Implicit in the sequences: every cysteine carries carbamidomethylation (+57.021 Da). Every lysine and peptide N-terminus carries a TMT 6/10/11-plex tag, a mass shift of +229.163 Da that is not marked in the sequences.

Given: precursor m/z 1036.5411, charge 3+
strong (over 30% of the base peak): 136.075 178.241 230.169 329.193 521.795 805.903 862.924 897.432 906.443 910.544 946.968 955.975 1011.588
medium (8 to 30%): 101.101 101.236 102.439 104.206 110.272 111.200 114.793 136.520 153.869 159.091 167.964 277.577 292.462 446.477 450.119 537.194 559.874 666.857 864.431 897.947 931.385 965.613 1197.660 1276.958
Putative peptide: GGALRQEEVYYDNSVWTALLLGNPGR (fairly high, 90%)
Modifications: only the fixed ones
Formula: C136[13C]4H216N37[15N]O42
Calculated monoisotopic mass: 3106.6039 Da
Share of listed intensity explained: 56%
Bond coverage: 8 of 25
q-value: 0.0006
From protein: 11-beta-hydroxysteroid dehydrogenase 1 (HSD11B1, A0ABI7W8E6)
Protein positions: 248-273
What each peak is: 136.075 [immonium Y]; 159.091 [immonium W]; 230.169 [whole tag]; 329.193 [y3]; 666.857 [b10^2]; 805.903 [b12^2]; 862.924 [b13^2]; 897.432 [b14-H2O^2]; 906.443 [b14^2]; 910.544 [y9]; 946.968 [b15-H2O^2]; 955.975 [b15^2]; 1011.588 [y10]; 1197.660 [y11]

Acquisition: organism=Felis catus. Sample conditions: material: kidney cortex. Cleavage enzyme: trypsin. MS instrument: Orbitrap Fusion Lumos.